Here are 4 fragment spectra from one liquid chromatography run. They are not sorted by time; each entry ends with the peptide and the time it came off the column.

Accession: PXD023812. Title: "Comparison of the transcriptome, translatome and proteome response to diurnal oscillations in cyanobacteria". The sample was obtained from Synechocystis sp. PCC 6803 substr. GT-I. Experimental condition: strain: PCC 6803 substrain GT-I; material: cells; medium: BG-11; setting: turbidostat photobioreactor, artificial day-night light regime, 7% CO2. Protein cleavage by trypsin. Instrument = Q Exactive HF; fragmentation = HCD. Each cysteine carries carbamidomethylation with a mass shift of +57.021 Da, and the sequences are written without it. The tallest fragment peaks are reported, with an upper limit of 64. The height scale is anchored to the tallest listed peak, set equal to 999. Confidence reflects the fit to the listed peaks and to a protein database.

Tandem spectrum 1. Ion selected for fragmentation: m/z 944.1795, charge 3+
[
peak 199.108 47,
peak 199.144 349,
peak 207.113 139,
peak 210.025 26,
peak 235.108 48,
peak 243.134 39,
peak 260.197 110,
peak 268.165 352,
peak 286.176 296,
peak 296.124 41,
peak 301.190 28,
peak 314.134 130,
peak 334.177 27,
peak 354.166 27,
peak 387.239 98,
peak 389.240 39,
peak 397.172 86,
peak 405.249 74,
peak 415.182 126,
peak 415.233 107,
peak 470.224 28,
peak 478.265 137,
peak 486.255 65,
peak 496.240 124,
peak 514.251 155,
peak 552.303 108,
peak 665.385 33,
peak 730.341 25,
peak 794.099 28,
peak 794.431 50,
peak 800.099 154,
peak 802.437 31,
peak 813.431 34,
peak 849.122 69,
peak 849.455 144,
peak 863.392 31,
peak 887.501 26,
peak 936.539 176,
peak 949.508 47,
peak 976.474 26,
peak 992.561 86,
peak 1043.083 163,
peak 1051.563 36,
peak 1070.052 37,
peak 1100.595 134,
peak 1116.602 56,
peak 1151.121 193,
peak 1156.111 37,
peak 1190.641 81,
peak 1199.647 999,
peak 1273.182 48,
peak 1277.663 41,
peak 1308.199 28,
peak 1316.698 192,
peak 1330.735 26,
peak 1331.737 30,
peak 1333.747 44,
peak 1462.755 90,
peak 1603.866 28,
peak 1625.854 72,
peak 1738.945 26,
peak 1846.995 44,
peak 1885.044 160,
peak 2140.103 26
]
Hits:
- VVSFPTDTVPALAVRPEN(deam)SALIYELK, 0.99
Peak assignments:
260.197 → y2+
389.240 → y3+
552.303 → y4+
665.385 → y5+
936.539 → y8+
1051.563 → y9+
1277.663 → y11+
1603.866 → y14+
802.437 → y14++
1885.044 → y17+
992.561 → y18++
1043.083 → y19++
1100.595 → y20++
1151.121 → y21++
1199.647 → y22++
1273.182 → y23++
849.122 → y23+++
1316.698 → y24++
199.144 → b2+
286.176 → b3+
1190.641 → y22-H2O++
268.165 → b3-H2O+
415.233 → b4-H2O+
199.108 → PT internal
207.113 → SF-CO internal
235.108 → SF internal
243.134 → EL internal
296.124 → PTD-H2O internal
314.134 → PTD internal
334.177 → VSF internal
415.182 → PTDT internal
514.251 → PTDTV internal
849.455 → y23+++ isotope
RT (min): 59.8

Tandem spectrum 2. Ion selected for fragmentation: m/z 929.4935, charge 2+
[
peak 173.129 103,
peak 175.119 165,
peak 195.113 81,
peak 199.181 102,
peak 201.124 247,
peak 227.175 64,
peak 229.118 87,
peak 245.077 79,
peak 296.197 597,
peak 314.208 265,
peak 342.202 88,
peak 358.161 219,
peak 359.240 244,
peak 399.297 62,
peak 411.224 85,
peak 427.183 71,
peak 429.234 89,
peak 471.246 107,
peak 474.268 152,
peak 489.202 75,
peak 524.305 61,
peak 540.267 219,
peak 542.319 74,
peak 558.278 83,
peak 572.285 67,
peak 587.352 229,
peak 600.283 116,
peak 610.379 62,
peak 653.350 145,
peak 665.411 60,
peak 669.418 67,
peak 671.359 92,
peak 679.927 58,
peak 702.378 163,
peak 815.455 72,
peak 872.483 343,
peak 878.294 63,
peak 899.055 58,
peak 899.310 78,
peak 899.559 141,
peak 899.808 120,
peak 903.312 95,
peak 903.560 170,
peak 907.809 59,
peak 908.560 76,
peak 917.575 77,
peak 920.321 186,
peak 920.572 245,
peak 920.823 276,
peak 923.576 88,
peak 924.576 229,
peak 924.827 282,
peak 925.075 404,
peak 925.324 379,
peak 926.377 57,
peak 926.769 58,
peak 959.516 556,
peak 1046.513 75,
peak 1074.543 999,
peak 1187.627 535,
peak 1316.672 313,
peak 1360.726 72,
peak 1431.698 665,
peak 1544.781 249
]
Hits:
- LSILDEIDSGLDIDALR, 0.99
Peak assignments:
175.119 → y1+
359.240 → y3+
474.268 → y4+
587.352 → y5+
702.378 → y6+
815.455 → y7+
872.483 → y8+
959.516 → y9+
1074.543 → y10+
1187.627 → y11+
1316.672 → y12+
1431.698 → y13+
1544.781 → y14+
201.124 → b2+
314.208 → b3+
542.319 → b5+
671.359 → b6+
296.197 → b3-H2O+
524.305 → b5-H2O+
653.350 → b6-H2O+
173.129 → a2+
199.181 → IL-CO internal
227.175 → IL internal
229.118 → LD internal
245.077 → DE internal
342.202 → ILD internal
358.161 → LDE internal
429.234 → SILD internal
471.246 → ILDE internal
RT (min): 72.4

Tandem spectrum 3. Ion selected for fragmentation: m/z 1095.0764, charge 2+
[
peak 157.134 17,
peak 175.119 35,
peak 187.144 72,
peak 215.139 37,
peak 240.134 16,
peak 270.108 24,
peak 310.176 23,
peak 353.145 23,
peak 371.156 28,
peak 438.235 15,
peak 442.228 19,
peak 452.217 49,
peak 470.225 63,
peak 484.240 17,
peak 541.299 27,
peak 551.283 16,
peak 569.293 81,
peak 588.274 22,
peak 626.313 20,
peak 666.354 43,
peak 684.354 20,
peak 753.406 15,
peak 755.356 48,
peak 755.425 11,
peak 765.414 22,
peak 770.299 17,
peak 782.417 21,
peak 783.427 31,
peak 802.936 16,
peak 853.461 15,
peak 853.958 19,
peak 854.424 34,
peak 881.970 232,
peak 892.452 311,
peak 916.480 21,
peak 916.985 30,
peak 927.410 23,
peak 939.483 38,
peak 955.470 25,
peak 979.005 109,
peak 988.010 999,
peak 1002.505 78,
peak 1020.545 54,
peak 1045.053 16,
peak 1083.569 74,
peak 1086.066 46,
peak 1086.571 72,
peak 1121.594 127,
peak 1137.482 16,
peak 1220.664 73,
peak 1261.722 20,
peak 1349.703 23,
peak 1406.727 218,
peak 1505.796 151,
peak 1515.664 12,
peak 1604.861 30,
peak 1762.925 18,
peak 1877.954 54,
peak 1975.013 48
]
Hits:
- TLPN(deam)GTVVGEVTKPETINYR, 0.99
Peak assignments:
175.119 → y1+
666.354 → y5+
892.452 → y7+
1020.545 → y8+
1121.594 → y9+
1220.664 → y10+
1349.703 → y11+
1406.727 → y12+
1505.796 → y13+
753.406 → y13++
1604.861 → y14+
802.936 → y14++
853.461 → y15++
1762.925 → y16+
881.970 → y16++
1877.954 → y17+
939.483 → y17++
1975.013 → y18+
988.010 → y18++
215.139 → b2+
484.240 → b5+
684.354 → b7+
783.427 → b8+
979.005 → y18-H2O++
765.414 → b8-H2O+
187.144 → a2+
755.425 → a8+
1086.066 → prec-H2O++
1086.571 → prec-NH3++
270.108 → PN(deam)G internal
371.156 → PN(deam)GT internal
470.225 → PN(deam)GTV internal
569.293 → PN(deam)GTVV internal
853.958 → y15++ isotope
RT (min): 42.0

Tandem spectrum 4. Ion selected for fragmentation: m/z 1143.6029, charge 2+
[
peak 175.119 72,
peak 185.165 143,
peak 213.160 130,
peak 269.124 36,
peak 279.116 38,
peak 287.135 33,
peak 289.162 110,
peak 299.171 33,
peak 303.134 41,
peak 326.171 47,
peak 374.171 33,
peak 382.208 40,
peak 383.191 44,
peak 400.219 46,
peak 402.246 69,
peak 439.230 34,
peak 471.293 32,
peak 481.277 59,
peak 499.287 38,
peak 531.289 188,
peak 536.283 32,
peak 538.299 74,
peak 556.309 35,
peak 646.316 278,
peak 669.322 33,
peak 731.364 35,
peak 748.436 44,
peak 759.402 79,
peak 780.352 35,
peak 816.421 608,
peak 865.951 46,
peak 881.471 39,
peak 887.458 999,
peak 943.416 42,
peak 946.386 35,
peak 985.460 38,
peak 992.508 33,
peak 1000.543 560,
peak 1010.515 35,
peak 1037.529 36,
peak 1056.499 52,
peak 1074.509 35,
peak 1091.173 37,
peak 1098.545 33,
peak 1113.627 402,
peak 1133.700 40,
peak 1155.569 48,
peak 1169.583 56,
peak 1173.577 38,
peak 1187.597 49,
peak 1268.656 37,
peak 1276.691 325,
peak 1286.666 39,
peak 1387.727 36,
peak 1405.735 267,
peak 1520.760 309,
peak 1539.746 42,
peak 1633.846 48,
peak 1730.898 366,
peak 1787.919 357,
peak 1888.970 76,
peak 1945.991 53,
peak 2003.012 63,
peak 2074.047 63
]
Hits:
- LVAGGTGPLDEYLIAGIDEINR, 0.99
Peak assignments:
175.119 → y1+
289.162 → y2+
402.246 → y3+
531.289 → y4+
646.316 → y5+
759.402 → y6+
816.421 → y7+
887.458 → y8+
1000.543 → y9+
1113.627 → y10+
1276.691 → y11+
1405.735 → y12+
1520.760 → y13+
1633.846 → y14+
1730.898 → y15+
865.951 → y15++
1787.919 → y16+
1888.970 → y17+
1945.991 → y18+
2003.012 → y19+
2074.047 → y20+
1037.529 → y20++
213.160 → b2+
499.287 → b6+
556.309 → b7+
881.471 → b10+
1010.515 → b11+
1173.577 → b12+
1286.666 → b13+
1387.727 → y12-H2O+
481.277 → b6-H2O+
538.299 → b7-H2O+
748.436 → b9-H2O+
992.508 → b11-H2O+
1155.569 → b12-H2O+
1268.656 → b13-H2O+
185.165 → a2+
471.293 → a6+
287.135 → AGGT internal
326.171 → PLD internal
383.191 → GPLD internal
731.364 → PLDEYL internal
RT (min): 66.7